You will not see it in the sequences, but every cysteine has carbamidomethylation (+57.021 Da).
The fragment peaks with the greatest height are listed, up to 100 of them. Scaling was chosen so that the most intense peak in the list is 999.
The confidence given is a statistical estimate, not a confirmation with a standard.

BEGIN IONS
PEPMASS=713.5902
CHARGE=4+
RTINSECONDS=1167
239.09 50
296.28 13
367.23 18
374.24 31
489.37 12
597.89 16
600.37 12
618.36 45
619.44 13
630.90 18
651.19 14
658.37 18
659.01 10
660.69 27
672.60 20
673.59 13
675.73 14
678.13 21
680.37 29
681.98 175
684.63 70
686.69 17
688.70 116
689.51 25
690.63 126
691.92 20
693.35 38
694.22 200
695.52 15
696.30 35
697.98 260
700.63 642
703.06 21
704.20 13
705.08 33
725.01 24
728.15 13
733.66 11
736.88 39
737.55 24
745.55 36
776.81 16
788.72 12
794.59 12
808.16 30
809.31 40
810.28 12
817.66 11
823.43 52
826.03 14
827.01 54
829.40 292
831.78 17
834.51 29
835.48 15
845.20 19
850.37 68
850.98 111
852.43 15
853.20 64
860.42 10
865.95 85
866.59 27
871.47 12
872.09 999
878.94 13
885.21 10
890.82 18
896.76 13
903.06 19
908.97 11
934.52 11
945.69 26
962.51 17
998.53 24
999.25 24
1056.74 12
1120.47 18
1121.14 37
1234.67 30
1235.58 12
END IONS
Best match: THGAPTDEVRHVGDM(+15.99)GNVKTDEN(+0.98)GVAK, 98%
Molecular formula: C116H187N37O45S; Calculated monoisotopic mass: 2850.3202 Da; Explained intensity: 43%; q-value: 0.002; Species: Saccharomyces cerevisiae; Measured neutral mass: 2850.332 Da; Stretches of unproven order: T1-H2, G3-A4, P5-D7, V9-D14, M15-K19, T20-D21, E22-N23, G24-K27
Ion assignments:
- 872.09: y25^3
- 829.40: y23^3
- 681.98: y19^3 or y13-17^2
- 690.63: y13^2
- 865.95: y25-18^3
- 239.09: b2
- 618.36: y6
- 809.31: b8
- 736.88: b14^2
- 374.24: y4
- 834.51: y8
- 680.37: b7
- 835.48: y8 isotope
- 619.44: y6 isotope
- 810.28: b8 isotope

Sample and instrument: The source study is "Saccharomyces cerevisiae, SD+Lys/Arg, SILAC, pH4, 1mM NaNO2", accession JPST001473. The sample was sourced from Saccharomyces cerevisiae. The study asks how nitrite-derived reactive nitrogen species impair yeast ethanol fermentation, focusing on tyrosine nitration of pyruvate decarboxylase Pdc1. For proteomics, a SILAC design was used: light-labelled untreated cells and heavy-labelled cells treated with 1 mM acidified nitrite for 1 h were mixed, separated by SDS-PAGE, and the gel slices were digested and analysed to find nitrated or aminotyrosine peptides. Digested with trypsin. Instrument: LTQ Orbitrap (fragmentation by CID). Fragment masses are of low resolution, good to about 0.5 m/z.